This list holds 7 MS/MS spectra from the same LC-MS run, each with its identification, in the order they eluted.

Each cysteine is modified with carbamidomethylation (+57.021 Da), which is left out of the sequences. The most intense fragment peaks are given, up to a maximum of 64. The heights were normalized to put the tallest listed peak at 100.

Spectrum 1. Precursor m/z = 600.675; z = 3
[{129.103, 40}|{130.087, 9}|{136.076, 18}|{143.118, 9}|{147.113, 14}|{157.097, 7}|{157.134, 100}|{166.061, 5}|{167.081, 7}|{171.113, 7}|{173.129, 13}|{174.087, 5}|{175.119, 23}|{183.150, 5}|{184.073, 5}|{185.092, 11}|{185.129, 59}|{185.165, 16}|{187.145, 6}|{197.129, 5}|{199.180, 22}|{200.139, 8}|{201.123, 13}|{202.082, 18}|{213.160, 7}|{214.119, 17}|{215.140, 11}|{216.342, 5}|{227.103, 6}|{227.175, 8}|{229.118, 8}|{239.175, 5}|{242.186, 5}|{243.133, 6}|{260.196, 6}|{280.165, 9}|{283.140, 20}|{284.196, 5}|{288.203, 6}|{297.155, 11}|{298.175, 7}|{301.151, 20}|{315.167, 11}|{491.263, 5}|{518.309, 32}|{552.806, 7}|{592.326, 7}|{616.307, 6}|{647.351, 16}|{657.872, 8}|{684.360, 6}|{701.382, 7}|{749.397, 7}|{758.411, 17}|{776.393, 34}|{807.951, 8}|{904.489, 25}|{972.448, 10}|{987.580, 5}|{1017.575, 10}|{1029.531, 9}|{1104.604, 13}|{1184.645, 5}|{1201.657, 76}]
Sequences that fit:
1) ALVNSLPSLKEEPFVR at M+1 | almost certain, 99%
Mods: none | Bonds covered: 11 of 15 | Species: Echinococcus multilocularis | Measured neutral mass: 1799.003 Da (M+1 peak)
Ions assigned: 157.097 [internal PS-CO] | 157.134 [a2] | 167.081 [internal PS-H2O] | 173.129 [internal SL-CO] | 174.087 [internal NS-CO] | 175.119 [y1] | 184.073 [internal NS-H2O] | 185.092 [internal PS] | 185.129 [b2] | 185.165 [internal LV-CO] | 201.123 [internal SL] | 202.082 [internal NS] | 213.160 [internal LV] | 214.119 [internal VN] | 227.103 [internal EP] | 242.186 [internal LK] | 280.165 [internal SLP-H2O] | 283.140 [internal VNS-H2O] | 284.196 [b3] | 297.155 [internal NSL-H2O] | 298.175 [internal SLP] | 301.151 [internal VNS] | 315.167 [internal NSL] | 518.309 [y4] | 552.806 [y9^2] | 592.326 [y10-H2O^2] | 647.351 [y5] | 657.872 [y11^2] | 684.360 [internal PSLKEE] | 758.411 [y13^2] | 776.393 [y6] | 807.951 [y14^2] | 904.489 [y7] | 1017.575 [y8] | 1104.604 [y9] | 1201.657 [y10]

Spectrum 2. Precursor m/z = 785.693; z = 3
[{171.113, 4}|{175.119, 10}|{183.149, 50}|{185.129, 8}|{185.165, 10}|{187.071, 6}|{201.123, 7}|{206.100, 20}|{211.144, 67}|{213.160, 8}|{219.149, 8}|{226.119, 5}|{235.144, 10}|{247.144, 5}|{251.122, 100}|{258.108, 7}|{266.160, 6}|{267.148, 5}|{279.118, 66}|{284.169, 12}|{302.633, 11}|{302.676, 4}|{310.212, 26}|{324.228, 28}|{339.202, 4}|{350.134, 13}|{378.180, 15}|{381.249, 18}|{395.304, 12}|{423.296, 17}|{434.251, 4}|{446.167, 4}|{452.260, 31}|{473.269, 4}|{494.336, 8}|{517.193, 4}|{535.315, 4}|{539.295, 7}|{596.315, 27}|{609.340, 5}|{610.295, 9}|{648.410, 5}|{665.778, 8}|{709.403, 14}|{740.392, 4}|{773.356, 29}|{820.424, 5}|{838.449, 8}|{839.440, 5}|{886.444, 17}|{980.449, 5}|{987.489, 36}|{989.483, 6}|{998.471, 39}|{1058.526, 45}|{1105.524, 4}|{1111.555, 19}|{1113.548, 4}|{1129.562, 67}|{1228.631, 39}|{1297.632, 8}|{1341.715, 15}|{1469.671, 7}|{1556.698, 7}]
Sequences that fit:
1) MFVYDAASGDWICELGSPAHK at M+1 | almost certain, 99%
Mods: only the fixed ones | Bonds covered: 13 of 20 | Species: Echinococcus multilocularis | Measured neutral mass: 2354.057 Da (M+1 peak)
Ions assigned: 251.122 [a2] | 258.108 [internal DAA] | 266.160 [y2-H2O] | 267.148 [y2-NH3] | 279.118 [b2] | 284.169 [y2] | 350.134 [internal YDA] | 378.180 [b3] | 434.251 [y4-H2O] | 446.167 [internal SGDW] | 452.260 [y4] | 539.295 [y5] | 596.315 [y6] | 709.403 [y7] | 820.424 [y8-H2O] | 838.449 [y8] | 980.449 [y9-H2O] | 998.471 [y9] | 1111.555 [y10] | 1297.632 [y11] | 1469.671 [y13] | 1556.698 [y14]

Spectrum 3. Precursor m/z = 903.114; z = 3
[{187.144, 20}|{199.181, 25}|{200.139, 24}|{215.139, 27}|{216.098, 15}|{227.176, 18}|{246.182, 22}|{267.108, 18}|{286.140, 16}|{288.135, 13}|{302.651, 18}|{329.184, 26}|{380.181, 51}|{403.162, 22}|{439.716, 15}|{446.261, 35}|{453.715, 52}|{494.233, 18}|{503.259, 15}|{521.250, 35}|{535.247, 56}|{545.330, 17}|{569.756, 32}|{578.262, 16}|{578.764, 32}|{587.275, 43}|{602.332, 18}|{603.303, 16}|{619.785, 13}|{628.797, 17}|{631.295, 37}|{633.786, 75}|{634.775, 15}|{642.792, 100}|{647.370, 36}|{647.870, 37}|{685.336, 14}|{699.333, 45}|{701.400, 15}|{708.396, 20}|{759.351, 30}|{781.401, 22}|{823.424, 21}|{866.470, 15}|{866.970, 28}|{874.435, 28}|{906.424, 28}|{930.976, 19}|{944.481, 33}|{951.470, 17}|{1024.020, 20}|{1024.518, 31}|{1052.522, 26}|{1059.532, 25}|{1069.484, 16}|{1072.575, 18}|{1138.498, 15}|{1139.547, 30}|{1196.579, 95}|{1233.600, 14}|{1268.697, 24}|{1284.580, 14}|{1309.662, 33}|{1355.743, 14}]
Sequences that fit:
1) HENLHQFYSQLIGSTQDYVAEVK at M+1 | almost certain, 99%
Mods: none | Bonds covered: 18 of 22 | Species: Echinococcus multilocularis | Measured neutral mass: 2706.320 Da (M+1 peak)
Ions assigned: 199.181 [internal LI-CO] | 216.098 [internal SQ] | 227.176 [internal LI] | 246.182 [y2] | 267.108 [b2] | 329.184 [internal SQL] | 380.181 [b6^2] | 446.261 [y4] | 453.715 [b7^2] | 494.233 [b4] | 535.247 [b8^2] | 545.330 [y5] | 569.756 [b9-H2O^2] | 578.764 [b9^2] | 603.303 [a5] | 631.295 [b5] | 633.786 [b10-H2O^2] | 642.792 [b10^2] | 699.333 [b11^2] | 708.396 [y6] | 759.351 [b6] | 823.424 [y7] | 906.424 [b7] | 951.470 [y8] | 1052.522 [y9] | 1069.484 [b8] | 1138.498 [b9-H2O] | 1139.547 [y10] | 1196.579 [y11] | 1284.580 [b10] | 1309.662 [y12]

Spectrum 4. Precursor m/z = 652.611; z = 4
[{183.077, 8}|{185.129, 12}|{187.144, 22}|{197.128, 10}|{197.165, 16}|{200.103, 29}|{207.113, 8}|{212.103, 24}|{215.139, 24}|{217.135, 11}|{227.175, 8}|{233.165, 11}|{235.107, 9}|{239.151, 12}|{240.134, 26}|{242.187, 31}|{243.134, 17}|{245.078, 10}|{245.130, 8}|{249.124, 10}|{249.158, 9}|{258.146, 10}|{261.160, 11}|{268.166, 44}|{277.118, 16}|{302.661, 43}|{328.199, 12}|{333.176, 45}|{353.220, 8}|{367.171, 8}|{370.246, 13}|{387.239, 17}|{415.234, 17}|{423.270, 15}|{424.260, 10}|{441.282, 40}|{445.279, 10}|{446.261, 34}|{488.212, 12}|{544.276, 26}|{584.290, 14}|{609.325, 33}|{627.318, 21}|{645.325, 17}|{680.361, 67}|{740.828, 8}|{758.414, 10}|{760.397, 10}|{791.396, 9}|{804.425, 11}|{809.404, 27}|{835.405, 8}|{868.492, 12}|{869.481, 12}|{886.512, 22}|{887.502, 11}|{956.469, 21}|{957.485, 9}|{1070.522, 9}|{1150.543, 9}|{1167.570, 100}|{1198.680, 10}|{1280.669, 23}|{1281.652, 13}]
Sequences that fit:
1) LKPGLFETLAQKLPNFEAYLGEK at M+1 | almost certain, 99%
Mods: none | Bonds covered: 12 of 22 | Species: Echinococcus multilocularis | Measured neutral mass: 2606.415 Da (M+1 peak)
Ions assigned: 185.129 [internal LA] | 187.144 [internal TL-CO] | 197.128 [internal TL-H2O] | 200.103 [internal AQ] | 207.113 [internal AY-CO] | 212.103 [internal PN] | 215.139 [internal TL] | 233.165 [internal LF-CO] | 235.107 [internal AY] | 242.187 [b2] | 249.124 [internal FE-CO] | 258.146 [y2-H2O] | 261.160 [internal LF] | 268.166 [internal PGL] | 277.118 [internal FE] | 328.199 [internal AQK] | 333.176 [y3] | 370.246 [internal QKL] | 415.234 [internal PGLF] | 441.282 [internal LAQK] | 446.261 [y4] | 488.212 [internal PNFE] | 544.276 [internal PGLFE] | 584.290 [y10^2] | 609.325 [y5] | 645.325 [internal PGLFET] | 680.361 [y6] | 760.397 [y13-NH3^2] | 791.396 [y7-H2O] | 804.425 [y14^2] | 809.404 [y7] | 868.492 [b8-H2O] | 869.481 [b8-NH3] | 886.512 [b8] | 956.469 [y8] | 1070.522 [y9] | 1150.543 [y10-NH3] | 1167.570 [y10] | 1198.680 [b11]

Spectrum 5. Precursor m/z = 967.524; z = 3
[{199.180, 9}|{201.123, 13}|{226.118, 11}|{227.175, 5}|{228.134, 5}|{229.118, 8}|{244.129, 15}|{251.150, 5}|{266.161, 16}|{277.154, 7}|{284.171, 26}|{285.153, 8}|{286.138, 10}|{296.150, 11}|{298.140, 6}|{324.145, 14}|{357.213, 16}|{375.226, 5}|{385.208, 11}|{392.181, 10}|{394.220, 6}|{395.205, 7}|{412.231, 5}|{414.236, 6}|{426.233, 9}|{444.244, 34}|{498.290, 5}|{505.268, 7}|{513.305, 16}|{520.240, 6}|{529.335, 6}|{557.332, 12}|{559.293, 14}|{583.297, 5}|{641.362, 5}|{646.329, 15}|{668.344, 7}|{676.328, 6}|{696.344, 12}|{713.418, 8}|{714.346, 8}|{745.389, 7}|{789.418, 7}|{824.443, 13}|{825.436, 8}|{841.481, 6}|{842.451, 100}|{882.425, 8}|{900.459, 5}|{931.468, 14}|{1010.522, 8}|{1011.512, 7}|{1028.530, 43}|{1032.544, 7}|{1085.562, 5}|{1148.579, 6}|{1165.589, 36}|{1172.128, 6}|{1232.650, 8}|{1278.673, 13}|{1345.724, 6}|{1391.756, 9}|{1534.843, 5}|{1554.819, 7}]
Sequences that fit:
1) SIKDLGVQYLDLYLIHWPVSFQHK at M+1 | almost certain, 99%
Mods: none | Bonds covered: 16 of 23 | Species: Echinococcus multilocularis | Measured neutral mass: 2899.550 Da (M+1 peak)
Ions assigned: 199.180 [internal LI-CO] | 201.123 [b2] | 227.175 [internal LI] | 228.134 [internal VQ] | 229.118 [internal DL] | 244.129 [internal KD] | 251.150 [internal IH] | 266.161 [y2-H2O] | 277.154 [internal YL] | 284.171 [y2] | 285.153 [internal GVQ] | 286.138 [internal DLG] | 296.150 [internal HW-CO] | 324.145 [internal HW] | 357.213 [b7^2] | 385.208 [internal DLGV] | 392.181 [internal YLD] | 394.220 [y3-H2O] | 395.205 [y3-NH3] | 412.231 [y3] | 414.236 [internal KDLG] | 426.233 [b4-H2O] | 444.244 [b4] | 505.268 [internal YLDL] | 520.240 [internal QYLD] | 529.335 [a5] | 557.332 [b5] | 559.293 [y4] | 583.297 [y9^2] | 646.329 [y5] | 696.344 [internal PVSFQH] | 713.418 [b7] | 824.443 [b8-NH3] | 841.481 [b8] | 842.451 [y7] | 1010.522 [y8-H2O] | 1011.512 [y8-NH3] | 1028.530 [y8] | 1085.562 [y17-NH3^2] | 1165.589 [y9] | 1232.650 [b11] | 1278.673 [y10] | 1345.724 [b12] | 1391.756 [y11] | 1554.819 [y12]

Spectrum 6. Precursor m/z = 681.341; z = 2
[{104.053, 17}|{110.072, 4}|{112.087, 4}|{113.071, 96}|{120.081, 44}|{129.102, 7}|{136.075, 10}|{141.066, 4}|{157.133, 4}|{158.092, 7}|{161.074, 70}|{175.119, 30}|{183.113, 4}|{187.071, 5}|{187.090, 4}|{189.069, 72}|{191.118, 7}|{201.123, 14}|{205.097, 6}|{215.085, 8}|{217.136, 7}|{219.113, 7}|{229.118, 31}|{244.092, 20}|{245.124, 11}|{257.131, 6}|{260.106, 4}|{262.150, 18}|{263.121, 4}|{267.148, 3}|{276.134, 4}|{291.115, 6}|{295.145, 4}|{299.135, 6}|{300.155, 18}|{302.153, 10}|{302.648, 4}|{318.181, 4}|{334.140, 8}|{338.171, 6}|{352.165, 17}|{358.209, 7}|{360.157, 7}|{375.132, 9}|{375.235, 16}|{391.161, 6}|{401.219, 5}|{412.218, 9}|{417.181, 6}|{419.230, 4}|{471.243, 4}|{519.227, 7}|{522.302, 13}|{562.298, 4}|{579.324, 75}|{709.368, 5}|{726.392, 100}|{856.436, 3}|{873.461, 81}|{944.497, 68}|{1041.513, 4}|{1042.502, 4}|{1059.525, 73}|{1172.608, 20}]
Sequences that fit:
1) GMLDAFFGFLSR at M+1 | almost certain, 99%
Mods: none | Bonds covered: 10 of 11 | Species: Echinococcus multilocularis | Measured neutral mass: 1360.667 Da (M+1 peak)
Ions assigned: 104.053 [Imm-M] | 112.087 [Imm-R-NH3] | 120.081 [Imm-F] | 158.092 [y1-NH3] | 161.074 [a2] | 175.119 [y1] | 183.113 [internal LS-H2O] | 187.071 [internal DA] | 189.069 [b2] | 191.118 [internal AF-CO] | 201.123 [internal LS] | 205.097 [internal FG] | 219.113 [internal AF] | 229.118 [internal LD] | 245.124 [y2-NH3] | 262.150 [y2] | 267.148 [internal FF-CO] | 295.145 [internal FF] | 300.155 [internal LDA] | 302.153 [b3] | 318.181 [internal GFL] | 334.140 [internal DAF] | 352.165 [internal FFG] | 358.209 [y3-NH3] | 360.157 [internal MLD] | 375.235 [y3] | 417.181 [b4] | 522.302 [y4] | 562.298 [y5-NH3] | 579.324 [y5] | 709.368 [y6-NH3] | 726.392 [y6] | 856.436 [y7-NH3] | 873.461 [y7] | 944.497 [y8] | 1041.513 [y9-H2O] | 1042.502 [y9-NH3] | 1059.525 [y9] | 1172.608 [y10]

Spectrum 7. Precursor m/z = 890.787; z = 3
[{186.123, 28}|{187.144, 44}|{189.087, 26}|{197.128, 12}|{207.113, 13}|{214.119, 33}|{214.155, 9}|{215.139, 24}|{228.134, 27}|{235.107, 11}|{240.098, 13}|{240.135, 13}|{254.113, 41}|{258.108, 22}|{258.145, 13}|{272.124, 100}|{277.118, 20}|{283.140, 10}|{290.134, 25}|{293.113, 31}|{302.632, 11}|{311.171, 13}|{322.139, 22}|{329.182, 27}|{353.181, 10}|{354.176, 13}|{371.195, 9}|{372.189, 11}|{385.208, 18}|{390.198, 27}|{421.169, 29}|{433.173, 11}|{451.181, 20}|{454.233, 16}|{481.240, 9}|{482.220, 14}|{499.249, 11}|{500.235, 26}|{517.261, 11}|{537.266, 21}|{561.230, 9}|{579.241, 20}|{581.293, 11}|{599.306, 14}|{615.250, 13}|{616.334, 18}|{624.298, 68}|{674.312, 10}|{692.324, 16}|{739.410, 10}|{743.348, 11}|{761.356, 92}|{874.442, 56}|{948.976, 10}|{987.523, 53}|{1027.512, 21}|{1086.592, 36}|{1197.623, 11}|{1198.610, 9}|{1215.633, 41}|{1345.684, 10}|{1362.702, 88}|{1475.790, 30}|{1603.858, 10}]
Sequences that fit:
1) TSTLNVSAYEQIFEVLLHSFNEK at M+1 | almost certain, 99%
Mods: none | Bonds covered: 15 of 22 | Species: Echinococcus multilocularis | Measured neutral mass: 2669.339 Da (M+1 peak)
Ions assigned: 186.123 [internal NV-CO] | 187.144 [internal TL-CO] | 189.087 [b2] | 197.128 [internal TL-H2O] | 207.113 [internal AY-CO] | 214.119 [internal NV] | 215.139 [internal TL] | 228.134 [internal LN] | 235.107 [internal AY] | 240.098 [internal EQ-H2O] | 258.108 [internal EQ] | 258.145 [y2-H2O] | 272.124 [b3-H2O] | 277.118 [internal FE] | 290.134 [b3] | 293.113 [internal YE] | 311.171 [internal TLN-H2O] | 322.139 [internal SAY] | 329.182 [internal TLN] | 353.181 [internal EQI-H2O] | 371.195 [internal EQI] | 372.189 [y3-H2O] | 385.208 [b4-H2O] | 390.198 [y3] | 421.169 [internal YEQ] | 451.181 [internal SAYE] | 499.249 [b5-H2O] | 500.235 [b5-NH3] | 517.261 [b5] | 537.266 [y4] | 599.306 [b6-NH3] | 616.334 [b6] | 624.298 [y5] | 743.348 [y6-H2O] | 761.356 [y6] | 874.442 [y7] | 987.523 [y8] | 1027.512 [y17^2] | 1086.592 [y9] | 1198.610 [y10-NH3] | 1215.633 [y10] | 1345.684 [y11-NH3] | 1362.702 [y11] | 1475.790 [y12] | 1603.858 [y13]

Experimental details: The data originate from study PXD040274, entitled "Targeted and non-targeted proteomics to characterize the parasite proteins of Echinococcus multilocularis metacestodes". Sample species: Echinococcus multilocularis. Recorded for this sample: material: metacestode vesicle tissue; method: nanoLC C18, Q Exactive, data-dependent label-free. Cleavage enzyme: trypsin. Fragmentation used: HCD.